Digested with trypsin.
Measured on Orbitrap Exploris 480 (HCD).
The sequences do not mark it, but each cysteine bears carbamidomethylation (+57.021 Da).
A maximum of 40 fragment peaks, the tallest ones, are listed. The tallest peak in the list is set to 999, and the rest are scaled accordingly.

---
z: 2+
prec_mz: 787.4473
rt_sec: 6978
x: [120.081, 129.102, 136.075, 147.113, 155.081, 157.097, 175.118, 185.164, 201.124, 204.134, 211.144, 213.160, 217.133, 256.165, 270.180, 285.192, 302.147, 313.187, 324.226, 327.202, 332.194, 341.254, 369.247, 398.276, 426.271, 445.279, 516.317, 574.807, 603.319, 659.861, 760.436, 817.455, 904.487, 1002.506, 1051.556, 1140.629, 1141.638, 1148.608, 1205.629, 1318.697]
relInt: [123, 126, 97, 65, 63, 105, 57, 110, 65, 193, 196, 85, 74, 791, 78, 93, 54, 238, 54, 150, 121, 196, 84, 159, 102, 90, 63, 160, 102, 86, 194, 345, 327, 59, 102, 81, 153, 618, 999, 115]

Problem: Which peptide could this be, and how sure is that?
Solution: VGVIGPFSGPFALQGK (strong)

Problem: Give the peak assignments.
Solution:
147.11  y1
204.13  y2
332.19  y3
445.28  y4
516.32  y5
760.44  y7
817.46  y8
904.49  y9
1051.56  y10
1148.61  y11
574.81  y11 2+
1205.63  y12
603.32  y12 2+
659.86  y13 2+
157.10  b2
256.17  b3
369.25  b4
426.27  b5
129.10  a2
341.25  a4
398.28  a5
155.08  int. GP
185.16  int. VI-CO
213.16  int. VI
270.18  int. GVI
302.15  int. GPF
313.19  int. ALQ
327.20  int. GVIG
120.08  immonium F

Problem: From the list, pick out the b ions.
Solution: b2, b3, b4 and b5.

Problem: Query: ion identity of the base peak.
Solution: The peak at m/z 1205.629 is the ion y12, which here means the last 12 residues (GPFSGPFALQGK), charge 1+.

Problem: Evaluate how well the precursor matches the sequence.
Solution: From the calculated m/z, 787.4405, an error of +8.7 ppm follows.